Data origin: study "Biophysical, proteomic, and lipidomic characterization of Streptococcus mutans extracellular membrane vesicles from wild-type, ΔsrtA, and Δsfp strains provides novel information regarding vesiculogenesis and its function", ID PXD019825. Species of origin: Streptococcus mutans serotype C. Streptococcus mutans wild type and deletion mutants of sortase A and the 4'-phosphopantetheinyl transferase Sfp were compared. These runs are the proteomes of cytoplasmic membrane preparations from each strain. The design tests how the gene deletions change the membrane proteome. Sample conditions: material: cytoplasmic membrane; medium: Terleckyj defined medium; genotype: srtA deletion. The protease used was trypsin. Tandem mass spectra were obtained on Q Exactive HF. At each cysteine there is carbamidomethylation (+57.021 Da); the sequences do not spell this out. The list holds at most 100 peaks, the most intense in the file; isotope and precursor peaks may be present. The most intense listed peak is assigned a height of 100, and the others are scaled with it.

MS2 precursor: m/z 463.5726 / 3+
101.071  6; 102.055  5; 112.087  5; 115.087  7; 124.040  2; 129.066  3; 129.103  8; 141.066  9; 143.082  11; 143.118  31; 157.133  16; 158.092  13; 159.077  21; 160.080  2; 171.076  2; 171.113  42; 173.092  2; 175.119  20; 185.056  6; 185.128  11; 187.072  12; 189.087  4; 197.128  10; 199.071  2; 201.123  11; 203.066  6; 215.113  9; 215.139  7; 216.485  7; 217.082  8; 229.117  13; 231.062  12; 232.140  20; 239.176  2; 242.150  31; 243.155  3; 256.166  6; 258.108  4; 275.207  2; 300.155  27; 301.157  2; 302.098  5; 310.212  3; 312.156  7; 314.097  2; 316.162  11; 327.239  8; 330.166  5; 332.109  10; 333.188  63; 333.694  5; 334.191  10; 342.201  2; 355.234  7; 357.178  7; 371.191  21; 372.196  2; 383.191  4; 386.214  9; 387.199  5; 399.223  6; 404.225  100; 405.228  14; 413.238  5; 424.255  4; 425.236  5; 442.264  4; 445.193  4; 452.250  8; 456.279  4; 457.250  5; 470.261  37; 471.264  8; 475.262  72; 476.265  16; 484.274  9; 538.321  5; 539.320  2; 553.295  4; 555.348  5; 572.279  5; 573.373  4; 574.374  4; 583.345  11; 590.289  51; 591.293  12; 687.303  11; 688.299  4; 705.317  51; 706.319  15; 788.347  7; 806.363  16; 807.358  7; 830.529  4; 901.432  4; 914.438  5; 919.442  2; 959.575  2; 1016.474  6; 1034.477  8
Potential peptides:
  VAALDLTDDAATGR | almost certain
PTMs: none
Formula: C57H97N17O23
Mass error: +1.2 ppm
Share of listed intensity explained: 89%
Bond coverage: 12 of 13
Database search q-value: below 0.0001
Protein's organism: Streptococcus mutans
Residues the ladder does not order: V1-A2
Identified fragments:
mz,ion
112.09,R-NH3 immonium
115.09,int. AA-CO
141.07,int. TG-H2O
143.08,int. AA
143.12,a2
157.13,int. AL-CO
158.09,y1-NH3
159.08,int. TG
160.08,int. TG 13C
171.11,b2
173.09,int. AT
175.12,y1
185.13,int. AL
187.07,int. DA
189.09,int. TD-CO
197.13,int. LT-H2O
199.07,int. TD-H2O
201.12,int. LD-CO
203.07,int. DD-CO
215.11,y2-NH3
215.14,int. LT
217.08,int. TD
229.12,int. LD
231.06,int. DD
232.14,y2
242.15,b3
243.16,b3 13C
256.17,int. AAL
258.11,int. DAA
300.16,int. ALD
301.16,int. ALD 13C
302.10,int. DDA
312.16,int. DLT-H2O
314.10,int. TDD-H2O
316.16,y3-NH3
327.24,a4
330.17,int. DLT
332.11,int. TDD
333.19,y3
334.19,y3 13C
342.20,int. LDL
355.23,b4
371.19,int. AALD
372.20,int. AALD 13C
383.19,y11+++
386.21,y4-H2O
387.20,y4-NH3
404.23,y4
405.23,y4 13C
413.24,int. ALDL
442.26,a5
445.19,int. DLTD
452.25,b5-H2O
457.25,y5-H2O
470.26,b5
471.26,b5 13C
475.26,y5
476.27,y5 13C
555.35,a6
572.28,y6-H2O
583.35,b6
590.29,y6
591.29,y6 13C
687.30,y7-H2O
705.32,y7
706.32,y7 13C
788.35,y8-H2O
806.36,y8
901.43,y9-H2O
914.44,b9
919.44,y9
1034.48,y10